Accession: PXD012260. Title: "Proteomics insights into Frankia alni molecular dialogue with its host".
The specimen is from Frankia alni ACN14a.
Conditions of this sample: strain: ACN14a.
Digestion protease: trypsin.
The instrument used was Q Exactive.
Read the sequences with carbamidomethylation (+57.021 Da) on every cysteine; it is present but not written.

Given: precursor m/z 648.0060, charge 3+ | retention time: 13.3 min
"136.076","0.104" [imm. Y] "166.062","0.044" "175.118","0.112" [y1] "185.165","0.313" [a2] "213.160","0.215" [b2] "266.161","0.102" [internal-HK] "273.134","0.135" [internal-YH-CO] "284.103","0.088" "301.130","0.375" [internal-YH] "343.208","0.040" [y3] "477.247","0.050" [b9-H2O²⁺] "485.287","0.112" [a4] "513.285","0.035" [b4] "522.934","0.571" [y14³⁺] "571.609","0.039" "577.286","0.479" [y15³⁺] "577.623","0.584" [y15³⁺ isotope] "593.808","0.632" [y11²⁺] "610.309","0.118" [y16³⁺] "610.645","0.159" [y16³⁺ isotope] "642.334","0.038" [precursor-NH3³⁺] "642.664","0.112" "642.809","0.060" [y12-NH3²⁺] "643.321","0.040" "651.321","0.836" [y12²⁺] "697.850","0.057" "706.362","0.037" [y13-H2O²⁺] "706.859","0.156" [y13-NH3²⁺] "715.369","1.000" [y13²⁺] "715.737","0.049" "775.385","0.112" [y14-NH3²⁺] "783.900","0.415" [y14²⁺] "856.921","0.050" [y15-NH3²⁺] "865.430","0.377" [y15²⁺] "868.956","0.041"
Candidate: IVYHKDGASTHSFRPAR - 90%
Mods: none
Chemical formula: C86H132N28O24
Calculated monoisotopic mass: 1940.9969 Da
Error: -0.4 ppm
Intensity explained: 94%
Backbone bonds with an ion: 8 of 16
Source protein: Secreted protein (Partial match) (FRAAL4360, Q0RHM4)
Precursor neutral mass: 1940.996 Da
Order not shown by the fragments: G7-R14, P15-A16